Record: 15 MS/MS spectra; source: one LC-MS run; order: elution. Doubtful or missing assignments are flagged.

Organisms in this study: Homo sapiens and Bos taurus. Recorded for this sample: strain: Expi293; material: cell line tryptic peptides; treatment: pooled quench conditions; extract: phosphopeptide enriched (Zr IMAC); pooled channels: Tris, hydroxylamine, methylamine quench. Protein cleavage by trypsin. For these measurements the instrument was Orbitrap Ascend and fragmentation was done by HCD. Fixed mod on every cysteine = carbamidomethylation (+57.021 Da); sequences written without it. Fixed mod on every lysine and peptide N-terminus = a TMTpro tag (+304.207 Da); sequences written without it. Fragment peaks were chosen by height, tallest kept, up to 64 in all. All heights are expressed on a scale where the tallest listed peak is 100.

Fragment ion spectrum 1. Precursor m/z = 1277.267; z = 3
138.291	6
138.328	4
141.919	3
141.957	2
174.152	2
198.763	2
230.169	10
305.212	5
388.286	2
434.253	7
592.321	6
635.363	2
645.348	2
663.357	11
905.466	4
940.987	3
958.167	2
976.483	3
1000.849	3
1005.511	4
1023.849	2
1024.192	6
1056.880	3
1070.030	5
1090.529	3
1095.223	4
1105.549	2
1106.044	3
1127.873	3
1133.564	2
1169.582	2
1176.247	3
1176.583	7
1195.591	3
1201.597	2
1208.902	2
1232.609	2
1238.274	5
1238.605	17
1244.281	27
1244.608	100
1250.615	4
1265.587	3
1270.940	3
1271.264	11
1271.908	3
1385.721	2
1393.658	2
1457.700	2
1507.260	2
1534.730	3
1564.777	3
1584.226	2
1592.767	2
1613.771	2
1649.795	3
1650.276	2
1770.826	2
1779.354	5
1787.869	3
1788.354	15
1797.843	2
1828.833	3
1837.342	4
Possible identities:
  EGTAPSENGETKAEEAQKTES[Phospho]VDNEGE isolated at M+1 | 65%
  EGTAPSENGETKAEEAQKT[Phospho]ESVDNEGE isolated at M+1 | 25%
Source protein: High mobility group nucleosome-binding domain-containing protein 3 (HMGN3, Q15651) | Protein positions: 73-99 | Protein's organism: Homo sapiens
Fragment annotation for the first candidate: 305.212 = cleaved tag, 434.253 = b1, 592.321 = b3, 635.363 = a4, 645.348 = b4-18, 663.357 = b4, 905.466 = b12^2+, 940.987 = b13^2+, 976.483 = b7, 1005.511 = b14^2+, 1070.030 = b15^2+, 1090.529 = b8, 1105.549 = b16^2+, 1106.044 = b16^2+ isotope, 1169.582 = b17^2+, 1244.281 = precursor-98^3+, 1244.608 = precursor-98^3+ isotope, 1271.264 = precursor-17^3+, 1385.721 = b18^2+, 1393.658 = y10-98, 1534.730 = y23-98^2+, 1592.767 = y12-98

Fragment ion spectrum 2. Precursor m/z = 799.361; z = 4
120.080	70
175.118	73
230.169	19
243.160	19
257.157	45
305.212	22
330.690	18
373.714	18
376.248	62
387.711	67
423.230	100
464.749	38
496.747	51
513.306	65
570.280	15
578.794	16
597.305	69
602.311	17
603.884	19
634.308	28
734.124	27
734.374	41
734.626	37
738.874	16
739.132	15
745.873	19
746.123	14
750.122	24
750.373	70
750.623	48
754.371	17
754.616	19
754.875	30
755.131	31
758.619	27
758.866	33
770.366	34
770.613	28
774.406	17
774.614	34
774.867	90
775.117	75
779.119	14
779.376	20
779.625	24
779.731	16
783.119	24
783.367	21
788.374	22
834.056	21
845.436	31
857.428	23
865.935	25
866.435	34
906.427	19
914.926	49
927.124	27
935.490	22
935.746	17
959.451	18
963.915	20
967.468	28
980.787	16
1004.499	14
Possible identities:
  AHFNAM[Oxidation]FQPSS[Phospho]PTRRPGFS[Phospho]PTSHR isolated at M+1 | 80%
  AHFNAM[Oxidation]FQPS[Phospho]SPTRRPGFS[Phospho]PTSHR isolated at M+1 | 10%
  AHFNAM[Oxidation]FQPSSPT[Phospho]RRPGFS[Phospho]PTSHR isolated at M+1 | 5%
Source protein: General transcription factor 3C polypeptide 2 (GTF3C2, Q8WUA4) | Protein positions: 883-906 | Protein's organism: Homo sapiens
Fragment annotation for the first candidate: 120.080 = Imm-F, 175.118 = y1, 257.157 = b2^2+, 305.212 = cleaved tag, 330.690 = b3^2+, 376.248 = b1, 387.711 = b4^2+, 423.230 = b5^2+, 496.747 = b6^2+, 513.306 = b2, 570.280 = b7^2+, 597.305 = y5, 634.308 = b8^2+, 774.614 = precursor-98^4+, 774.867 = precursor-98^4+ isotope, 775.117 = precursor-98^4+ 2nd isotope, 779.376 = y13-18^2+, 788.374 = y13^2+, 914.926 = y16-98^2+, 963.915 = y16^2+, 967.468 = y9-98

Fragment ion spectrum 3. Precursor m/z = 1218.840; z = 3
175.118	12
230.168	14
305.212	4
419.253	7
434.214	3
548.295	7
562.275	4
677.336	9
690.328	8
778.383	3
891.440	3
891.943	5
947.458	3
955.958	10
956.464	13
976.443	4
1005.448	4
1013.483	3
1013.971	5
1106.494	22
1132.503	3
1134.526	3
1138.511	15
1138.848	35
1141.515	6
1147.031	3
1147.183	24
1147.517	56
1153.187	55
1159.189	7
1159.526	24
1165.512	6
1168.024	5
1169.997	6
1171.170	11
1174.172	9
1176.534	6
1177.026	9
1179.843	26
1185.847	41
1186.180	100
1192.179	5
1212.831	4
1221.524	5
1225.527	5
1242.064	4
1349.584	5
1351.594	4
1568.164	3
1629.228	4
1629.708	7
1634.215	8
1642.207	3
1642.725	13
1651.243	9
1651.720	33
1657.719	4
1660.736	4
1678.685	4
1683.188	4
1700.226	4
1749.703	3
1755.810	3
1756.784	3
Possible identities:
  NEETS[Phospho]EES[Phospho]QEDEKQDTWEQQQMR isolated at M+2 | 95%
Elemental formula: C130[13C]14H226N36[15N]4O64P2S | Bonds covered: 16 of 22 | Source protein: Intron Large complex component GCFC2 (GCFC2, P16383) | Protein positions: 210-232 | Protein's organism: Homo sapiens | Residues the ladder does not order: S5-E7, S8-E10, W17-E18, Q21-M22
Fragment annotation: 175.118 = y1, 305.212 = cleaved tag, 419.253 = b1, 434.214 = y3, 548.295 = b2, 562.275 = y4, 677.336 = b3, 690.328 = y5, 778.383 = b4, 891.440 = y11^2+, 891.943 = y11^2+ isotope, 947.458 = y12-17^2+, 955.958 = y12^2+, 956.464 = y12^2+ isotope, 976.443 = b6-98, 1005.448 = y7, 1013.483 = y13^2+, 1106.494 = y8, 1176.534 = y16-98^2+, 1177.026 = y16-98^2+ isotope, 1221.524 = y9, 1225.527 = y16^2+, 1349.584 = y10

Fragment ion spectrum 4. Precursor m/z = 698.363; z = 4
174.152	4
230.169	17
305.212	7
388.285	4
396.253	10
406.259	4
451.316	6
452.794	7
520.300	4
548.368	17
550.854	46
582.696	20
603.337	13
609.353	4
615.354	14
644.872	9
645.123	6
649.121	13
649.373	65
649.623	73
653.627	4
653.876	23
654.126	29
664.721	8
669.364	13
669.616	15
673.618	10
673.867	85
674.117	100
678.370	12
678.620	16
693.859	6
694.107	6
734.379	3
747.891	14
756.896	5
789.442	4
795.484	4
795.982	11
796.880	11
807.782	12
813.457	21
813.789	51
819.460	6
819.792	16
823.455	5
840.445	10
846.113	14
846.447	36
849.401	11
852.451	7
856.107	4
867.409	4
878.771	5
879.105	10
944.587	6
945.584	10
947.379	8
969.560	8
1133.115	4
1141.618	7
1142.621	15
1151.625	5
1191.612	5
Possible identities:
  TNT[Phospho]MN[Deamidated]GS[Phospho]KSPVISRPK | 85%
  other | 15%
Elemental formula: C95[13C]21H201N25[15N]6O40P2S | Bonds covered: 8 of 15 | Source protein: Protein enabled homolog (ENAH, F1N214) | Protein positions: 727-742 | Protein's organism: Bos taurus | Residues the ladder does not order: T3-N5, G6-S9, P10-V11, S13-R14
Fragment annotation: 305.212 = cleaved tag, 396.253 = y4^2+, 406.259 = b1, 451.316 = y1, 452.794 = y5^2+, 520.300 = b2, 548.368 = y2, 550.854 = y7^2+, 603.337 = b3-98, 615.354 = y11^3+, 673.867 = precursor-98^4+, 674.117 = precursor-98^4+ isotope, 693.859 = precursor-18^4+, 694.107 = precursor-17^4+, 734.379 = b4-98, 796.880 = b9-98^2+, 849.401 = b5-98, 947.379 = b5

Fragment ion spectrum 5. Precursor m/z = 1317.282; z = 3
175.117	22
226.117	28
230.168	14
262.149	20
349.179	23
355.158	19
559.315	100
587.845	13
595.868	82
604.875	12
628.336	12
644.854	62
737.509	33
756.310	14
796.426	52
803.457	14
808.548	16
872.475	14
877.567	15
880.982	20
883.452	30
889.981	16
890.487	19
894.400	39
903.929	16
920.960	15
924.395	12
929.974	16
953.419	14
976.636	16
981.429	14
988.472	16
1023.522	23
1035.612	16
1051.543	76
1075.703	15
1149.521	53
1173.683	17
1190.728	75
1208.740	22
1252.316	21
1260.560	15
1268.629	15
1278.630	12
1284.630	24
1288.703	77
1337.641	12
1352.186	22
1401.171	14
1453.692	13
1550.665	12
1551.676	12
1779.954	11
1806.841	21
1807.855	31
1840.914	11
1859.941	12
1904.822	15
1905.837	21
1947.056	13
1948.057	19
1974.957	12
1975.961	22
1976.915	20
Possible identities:
  KAS[Phospho]VVDPSTESSPAPQEGSEQPASPAS[Phospho]PLSSR isolated at M+1 | 95%
Elemental formula: C148[13C]14H266N40[15N]4O65P2 | Bonds covered: 13 of 31 | Source protein: TBC1 domain family member 9B (TBC1D9B, Q66K14) | Protein positions: 409-440 | Protein's organism: Homo sapiens | Residues the ladder does not order: S3-V5, P7-A14, P15-E17, G18-Q21, P22-A23, P25-S27, P28-L29
Fragment annotation: 175.117 = y1, 226.117 = internal PQ, 262.149 = y2, 349.179 = y3, 355.158 = internal PQE, 559.315 = y5, 595.868 = b6-98^2+, 628.336 = y6-98, 644.854 = b6^2+, 737.509 = b1, 796.426 = y8-98, 808.548 = b2, 877.567 = b3-98, 883.452 = y9-98, 889.981 = b12-98^2+, 890.487 = b12-98^2+ isotope, 894.400 = y8, 903.929 = y18-98^2+, 929.974 = b12-18^2+, 976.636 = b4-98, 981.429 = y9, 1051.543 = y11-98, 1075.703 = b5-98, 1149.521 = y11, 1173.683 = b5, 1190.728 = b6-98, 1260.560 = y12-17, 1288.703 = b6, 1550.665 = y15, 1551.676 = y15 isotope, 1806.841 = y18-98, 1807.855 = y18-98 isotope, 1904.822 = y18, 1905.837 = y18 isotope, 1947.056 = b14-98, 1948.057 = b14-98 isotope

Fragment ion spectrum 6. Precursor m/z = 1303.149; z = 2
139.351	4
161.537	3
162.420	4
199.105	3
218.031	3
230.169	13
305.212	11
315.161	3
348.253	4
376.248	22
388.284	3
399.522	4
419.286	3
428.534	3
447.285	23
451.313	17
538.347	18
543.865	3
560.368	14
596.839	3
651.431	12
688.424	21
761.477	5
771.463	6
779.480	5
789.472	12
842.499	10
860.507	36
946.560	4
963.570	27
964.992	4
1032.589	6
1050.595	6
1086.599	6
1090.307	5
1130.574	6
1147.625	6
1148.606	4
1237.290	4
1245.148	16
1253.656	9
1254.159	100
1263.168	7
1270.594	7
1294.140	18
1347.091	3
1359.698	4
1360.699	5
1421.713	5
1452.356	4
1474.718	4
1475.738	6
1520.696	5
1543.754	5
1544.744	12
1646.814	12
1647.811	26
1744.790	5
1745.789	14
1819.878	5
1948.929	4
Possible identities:
  AALQTAPESADDS[Phospho]PSQLSK isolated at M+1 | 99%
Elemental formula: C95[13C]14H181N24[15N]4O42P | Bonds covered: 14 of 18 | Residues the ladder does not order: P7-E8, S9-D11, P14-S15
Fragment annotation: 305.212 = cleaved tag, 348.253 = a1, 376.248 = b1, 419.286 = a2, 447.285 = b2, 451.313 = y1, 538.347 = y2, 560.368 = b3, 651.431 = y3, 688.424 = b4, 761.477 = y4-18, 771.463 = b5-18, 779.480 = y4, 789.472 = b5, 842.499 = b6-18, 860.507 = b6, 963.570 = y6, 1032.589 = y7-98, 1086.599 = b8, 1130.574 = y7, 1147.625 = y8-98, 1253.656 = precursor-98^2+, 1254.159 = precursor-98^2+ isotope, 1294.140 = precursor-17^2+, 1359.698 = b11, 1360.699 = b11 isotope, 1474.718 = b12, 1543.754 = b13-98, 1646.814 = y13-98, 1647.811 = y13-98 isotope, 1744.790 = y13, 1745.789 = y13 isotope

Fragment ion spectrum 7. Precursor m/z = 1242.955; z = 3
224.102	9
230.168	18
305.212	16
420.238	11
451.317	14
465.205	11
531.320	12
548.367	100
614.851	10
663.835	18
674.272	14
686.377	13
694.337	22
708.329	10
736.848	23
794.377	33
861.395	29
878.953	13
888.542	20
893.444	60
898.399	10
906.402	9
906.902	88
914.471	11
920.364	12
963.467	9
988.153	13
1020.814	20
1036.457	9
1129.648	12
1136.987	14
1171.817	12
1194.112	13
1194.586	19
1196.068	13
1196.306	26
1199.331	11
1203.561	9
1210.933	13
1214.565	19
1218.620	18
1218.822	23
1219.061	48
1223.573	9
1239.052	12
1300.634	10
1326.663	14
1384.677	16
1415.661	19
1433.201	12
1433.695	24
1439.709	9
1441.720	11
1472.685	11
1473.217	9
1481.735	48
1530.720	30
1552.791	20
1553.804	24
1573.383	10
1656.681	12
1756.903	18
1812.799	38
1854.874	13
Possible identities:
  TNLTSQSSTTNLPGSPGSPGSPGS[Phospho]PGSPGSVPK isolated at M+1 | 15%
  TNLTSQSSTTNLPGSPGSPGS[Phospho]PGSPGSPGSVPK isolated at M+1 | 10%
  TNLTSQSSTTNLPGSPGS[Phospho]PGSPGSPGSPGSVPK isolated at M+1 | 10%
  TNLTSQSSTTNLPGS[Phospho]PGSPGSPGSPGSPGSVPK isolated at M+1 | 10%
  other | 55%
Fragment annotation for the first candidate: 305.212 = cleaved tag, 451.317 = y1, 548.367 = y2, 888.542 = y6, 1129.648 = y9, 1433.695 = y12-17, 1439.709 = b11, 1552.791 = b12, 1553.804 = b12 isotope

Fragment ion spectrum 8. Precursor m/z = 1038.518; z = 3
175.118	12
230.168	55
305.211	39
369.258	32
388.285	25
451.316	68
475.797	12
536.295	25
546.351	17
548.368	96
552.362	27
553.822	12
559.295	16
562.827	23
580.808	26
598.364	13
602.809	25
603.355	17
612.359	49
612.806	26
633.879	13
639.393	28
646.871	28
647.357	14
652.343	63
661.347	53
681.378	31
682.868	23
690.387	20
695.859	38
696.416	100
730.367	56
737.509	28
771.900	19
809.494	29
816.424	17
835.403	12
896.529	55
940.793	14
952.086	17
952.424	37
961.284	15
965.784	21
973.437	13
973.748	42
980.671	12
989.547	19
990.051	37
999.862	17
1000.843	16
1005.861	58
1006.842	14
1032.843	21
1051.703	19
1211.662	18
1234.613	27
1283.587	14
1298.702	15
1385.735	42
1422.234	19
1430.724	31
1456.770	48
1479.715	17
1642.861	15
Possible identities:
  SGSPSDNSGAEEMEVS[Phospho]LAKPK isolated at M+1 | 35%
  SGSPSDNS[Phospho]GAEEMEVSLAKPK isolated at M+1 | 35%
  SGSPSDN[Deamidated]S[Phospho]GAEEMEVSLAKPK | 15%
  SGSPS[Phospho]DNSGAEEMEVSLAKPK isolated at M+1 | 5%
Source protein: RAC-alpha serine/threonine-protein kinase (AKT1, P31749) | Protein positions: 122-142 | Protein's organism: Homo sapiens
Fragment annotation for the first candidate: 305.211 = cleaved tag, 451.316 = y1, 536.295 = b3, 548.368 = y2, 835.403 = b6, 980.671 = y3, 990.051 = y13-98^2+, 1051.703 = y4

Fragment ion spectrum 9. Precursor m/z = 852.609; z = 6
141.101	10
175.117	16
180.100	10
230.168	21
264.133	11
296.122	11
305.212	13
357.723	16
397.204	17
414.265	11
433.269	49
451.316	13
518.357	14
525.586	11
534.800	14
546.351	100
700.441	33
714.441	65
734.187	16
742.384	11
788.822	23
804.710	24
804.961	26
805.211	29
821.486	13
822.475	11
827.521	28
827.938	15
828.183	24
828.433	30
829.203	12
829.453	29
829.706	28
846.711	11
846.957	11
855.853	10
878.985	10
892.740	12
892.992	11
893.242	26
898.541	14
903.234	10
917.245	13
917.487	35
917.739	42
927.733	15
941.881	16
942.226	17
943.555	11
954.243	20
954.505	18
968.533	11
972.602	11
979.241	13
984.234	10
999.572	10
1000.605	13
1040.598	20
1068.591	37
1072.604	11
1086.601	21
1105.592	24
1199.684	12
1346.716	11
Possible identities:
  QLPALDGSLM[Oxidation]GPES[Phospho]PPAQEEEAPVS[Phospho]PHKKPAPQKR isolated at M+1 | 80%
  QLPALDGSLM[Oxidation]GPES[Phospho]PPAQ[Deamidated]EEEAPVS[Phospho]PHKKPAPQKR | 5%
  other | 15%
Source protein: Protein KRI1 homolog (KRI1, Q8N9T8) | Protein positions: 615-649 | Protein's organism: Homo sapiens
Fragment annotation for the first candidate: 175.117 = y1, 305.212 = cleaved tag, 397.204 = internal PALD, 433.269 = b1, 518.357 = a2, 546.351 = b2, 700.441 = y10^3+, 714.441 = b4, 821.486 = y13^3+, 827.521 = b5, 999.572 = b7, 1000.605 = y6, 1068.591 = b8-18, 1086.601 = b8, 1199.684 = b9, 1346.716 = b10

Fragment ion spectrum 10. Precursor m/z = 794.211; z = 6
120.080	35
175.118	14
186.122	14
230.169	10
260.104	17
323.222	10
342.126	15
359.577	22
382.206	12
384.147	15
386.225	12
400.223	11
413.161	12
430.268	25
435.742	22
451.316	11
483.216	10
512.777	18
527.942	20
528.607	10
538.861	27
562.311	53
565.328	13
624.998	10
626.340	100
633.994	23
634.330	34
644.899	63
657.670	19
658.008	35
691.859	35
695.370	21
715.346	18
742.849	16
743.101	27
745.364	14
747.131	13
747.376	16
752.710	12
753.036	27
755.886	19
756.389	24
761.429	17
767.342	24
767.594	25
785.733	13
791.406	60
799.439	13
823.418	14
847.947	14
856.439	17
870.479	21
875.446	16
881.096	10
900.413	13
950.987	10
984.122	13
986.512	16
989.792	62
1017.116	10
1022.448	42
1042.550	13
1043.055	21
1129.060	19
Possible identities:
  M[Oxidation]LPHAPGVQMQAIPEDAVHEDS[Phospho]GDEDGEDPDKRISIR isolated at M+1 | 90%
Elemental formula: C185[13C]14H319N52[15N]4O72PS2 | Bonds covered: 13 of 36 | Residues the ladder does not order: M1-L2, P3-H4, P6-G7, P14-D29, P30-D31, K32-I36
Fragment annotation: 175.118 = y1, 260.104 = internal QM, 342.126 = internal PED, 359.577 = y6^3+, 382.206 = internal PGVQ, 400.223 = b4^2+, 413.161 = internal PEDA, 430.268 = y8^3+, 435.742 = b5^2+, 512.777 = b7^2+, 538.861 = y6^2+, 562.311 = b8^2+, 565.328 = b2, 626.340 = b9^2+, 644.899 = y8^2+, 691.859 = b10^2+, 747.376 = b11-17^2+, 755.886 = b11^2+, 756.389 = b11^2+ isotope, 791.406 = b12^2+, 799.439 = b4, 847.947 = b13^2+, 870.479 = b5, 1022.448 = y24^3+

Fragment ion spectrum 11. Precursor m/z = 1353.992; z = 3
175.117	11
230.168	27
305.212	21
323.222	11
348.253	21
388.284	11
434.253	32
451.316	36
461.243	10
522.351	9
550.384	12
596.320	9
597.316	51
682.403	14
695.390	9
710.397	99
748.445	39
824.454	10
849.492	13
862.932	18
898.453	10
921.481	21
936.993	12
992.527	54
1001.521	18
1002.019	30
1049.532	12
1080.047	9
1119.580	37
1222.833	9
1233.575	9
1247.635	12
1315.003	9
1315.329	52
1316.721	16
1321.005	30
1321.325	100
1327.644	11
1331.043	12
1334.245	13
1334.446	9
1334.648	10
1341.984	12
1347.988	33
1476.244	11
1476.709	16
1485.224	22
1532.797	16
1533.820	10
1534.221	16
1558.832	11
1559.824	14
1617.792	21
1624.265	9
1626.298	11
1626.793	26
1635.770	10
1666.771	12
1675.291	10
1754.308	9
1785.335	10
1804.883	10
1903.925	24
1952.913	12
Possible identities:
  EYIPGQPPLS[Phospho]QSSDSSPTRN[Deamidated]SEPAGLETPEAK isolated at M+1 | 75%
  other | 25%
Fragment annotation: 305.212 = cleaved tag, 434.253 = b1, 451.316 = y1, 522.351 = y2, 597.316 = b2, 682.403 = a3, 710.397 = b3, 748.445 = y4, 849.492 = y5, 992.527 = b6, 1001.521 = y16^2+, 1002.019 = y16^2+ isotope, 1316.721 = y10, 1485.224 = y26-98^2+, 1532.797 = y12, 1534.221 = y26^2+, 1626.298 = y29-98^2+, 1626.793 = y29-98^2+ isotope, 1666.771 = y29-17^2+, 1675.291 = y29^2+

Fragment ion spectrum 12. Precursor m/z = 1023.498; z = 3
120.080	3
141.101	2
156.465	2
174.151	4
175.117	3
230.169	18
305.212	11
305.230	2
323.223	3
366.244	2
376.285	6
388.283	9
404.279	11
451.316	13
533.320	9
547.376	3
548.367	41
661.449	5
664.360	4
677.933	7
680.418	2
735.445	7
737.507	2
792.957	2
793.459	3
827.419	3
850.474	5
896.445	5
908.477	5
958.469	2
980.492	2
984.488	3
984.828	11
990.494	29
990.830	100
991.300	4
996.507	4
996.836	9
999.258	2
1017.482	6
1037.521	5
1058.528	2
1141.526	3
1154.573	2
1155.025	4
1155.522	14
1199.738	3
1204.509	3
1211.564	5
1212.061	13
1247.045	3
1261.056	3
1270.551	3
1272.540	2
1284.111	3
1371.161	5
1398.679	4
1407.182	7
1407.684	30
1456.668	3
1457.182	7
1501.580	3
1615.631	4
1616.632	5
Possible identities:
  VEMYS[Phospho]GSDDDDDFNKLPK isolated at M+1 | 95%
Elemental formula: C112[13C]21H207N24[15N]6O47PS | Bonds covered: 13 of 17 | Source protein: Eukaryotic translation initiation factor 5B (EIF5B, O60841) | Protein positions: 131-148 | Protein's organism: Homo sapiens | Residues the ladder does not order: G6-D9, F13-N14
Fragment annotation: 120.080 = Imm-F, 305.212 = cleaved tag, 376.285 = a1, 404.279 = b1, 451.316 = y1, 533.320 = b2, 547.376 = y4^2+, 548.367 = y2, 661.449 = y3, 664.360 = b3, 677.933 = y6^2+, 735.445 = y7^2+, 792.957 = y8^2+, 793.459 = y8^2+ isotope, 827.419 = b4, 850.474 = y9^2+, 896.445 = b5-98, 990.494 = precursor-98^3+, 990.830 = precursor-98^3+ isotope, 1017.482 = precursor-17^3+, 1037.521 = y13^2+, 1155.025 = b15-98^2+, 1155.522 = b8-98, 1211.564 = b16-98^2+, 1212.061 = b16-98^2+ isotope, 1270.551 = b9-98, 1615.631 = b12-98, 1616.632 = b12-98 isotope

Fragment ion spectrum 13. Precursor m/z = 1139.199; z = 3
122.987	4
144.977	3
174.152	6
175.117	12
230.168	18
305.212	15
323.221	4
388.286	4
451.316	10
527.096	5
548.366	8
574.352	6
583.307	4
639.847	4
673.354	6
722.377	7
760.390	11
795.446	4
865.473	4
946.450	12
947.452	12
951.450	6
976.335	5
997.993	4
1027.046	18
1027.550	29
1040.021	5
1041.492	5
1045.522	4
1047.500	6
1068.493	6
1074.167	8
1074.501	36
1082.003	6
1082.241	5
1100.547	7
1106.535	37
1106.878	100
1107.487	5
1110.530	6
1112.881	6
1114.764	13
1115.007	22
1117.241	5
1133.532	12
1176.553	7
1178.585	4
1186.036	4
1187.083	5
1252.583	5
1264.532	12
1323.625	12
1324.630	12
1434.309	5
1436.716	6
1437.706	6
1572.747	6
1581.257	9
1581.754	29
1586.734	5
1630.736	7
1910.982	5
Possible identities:
  TCGVNDDES[Phospho]PSKIFMVGESPQVSSR isolated at M+1 | 90%
Elemental formula: C128[13C]14H231N34[15N]4O52PS2 | Bonds covered: 11 of 24 | Source protein: DNA helicase B (HELB, Q8NG08) | Protein positions: 1040-1064 | Protein's organism: Homo sapiens | Residues the ladder does not order: T1-V4, N5-D6, D7-S9, P10-K12, G17-E18, P20-S24
Fragment annotation: 175.117 = y1, 305.212 = cleaved tag, 673.354 = y6, 722.377 = b4, 760.390 = y7, 946.450 = y9, 947.452 = y9 isotope, 951.450 = b6, 1027.046 = y16^2+, 1027.550 = y16^2+ isotope, 1045.522 = y10, 1176.553 = y11, 1264.532 = b9-98, 1323.625 = y12, 1324.630 = y12 isotope, 1436.716 = y13

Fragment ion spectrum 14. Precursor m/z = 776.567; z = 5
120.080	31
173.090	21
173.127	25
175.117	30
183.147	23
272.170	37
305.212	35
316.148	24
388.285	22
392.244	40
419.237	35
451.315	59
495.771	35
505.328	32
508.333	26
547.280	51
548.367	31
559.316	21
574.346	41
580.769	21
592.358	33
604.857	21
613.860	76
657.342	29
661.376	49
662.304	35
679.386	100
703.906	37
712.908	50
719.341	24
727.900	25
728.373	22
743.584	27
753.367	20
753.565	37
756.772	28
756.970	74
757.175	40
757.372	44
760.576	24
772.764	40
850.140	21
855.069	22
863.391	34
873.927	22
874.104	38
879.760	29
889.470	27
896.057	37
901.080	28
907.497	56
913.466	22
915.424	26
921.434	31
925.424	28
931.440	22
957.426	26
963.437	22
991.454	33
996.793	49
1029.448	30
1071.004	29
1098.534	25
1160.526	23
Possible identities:
  SLSSLDTALAELRENHGQADHS[Phospho]PSM[Oxidation]TATHFPR isolated at M+2 | 40%
  SLSSLDT[Phospho]ALAELRENHGQADHSPSM[Oxidation]TATHFPR isolated at M+2 | 40%
  other | 20%
Fragment annotation for the first candidate: 120.080 = Imm-F, 175.117 = y1, 272.170 = y2, 305.212 = cleaved tag, 316.148 = internal SLD, 392.244 = b1, 419.237 = y3, 505.328 = b2, 574.346 = b3-18, 592.358 = b3, 657.342 = y5, 661.376 = b4-18, 679.386 = b4, 728.373 = y6, 772.764 = precursor-17^5+, 907.497 = b6

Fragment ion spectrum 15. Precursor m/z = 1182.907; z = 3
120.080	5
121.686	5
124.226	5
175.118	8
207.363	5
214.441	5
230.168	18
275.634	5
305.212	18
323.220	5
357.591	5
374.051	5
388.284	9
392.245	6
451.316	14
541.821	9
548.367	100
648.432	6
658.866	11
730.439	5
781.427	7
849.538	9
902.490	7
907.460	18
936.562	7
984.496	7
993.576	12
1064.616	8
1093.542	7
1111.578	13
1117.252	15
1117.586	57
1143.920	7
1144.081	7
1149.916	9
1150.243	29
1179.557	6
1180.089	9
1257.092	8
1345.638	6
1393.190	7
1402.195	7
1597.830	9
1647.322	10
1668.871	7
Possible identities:
  SFSKEELMS[Phospho]S[Phospho]DLEETAGSTSIPK isolated at M+1 | 50%
  SFSKEELMSS[Phospho]DLEET[Phospho]AGSTSIPK isolated at M+1 | 15%
  SFSKEELMS[Phospho]SDLEET[Phospho]AGSTSIPK isolated at M+1 | 15%
  other | 20%
Fragment annotation for the first candidate: 120.080 = Imm-F, 305.212 = cleaved tag, 392.245 = b1, 451.316 = y1, 548.367 = y2, 658.866 = b6^2+, 849.538 = y5, 936.562 = y6, 993.576 = y7, 1064.616 = y8, 1149.916 = precursor-98^3+, 1150.243 = precursor-98^3+ isotope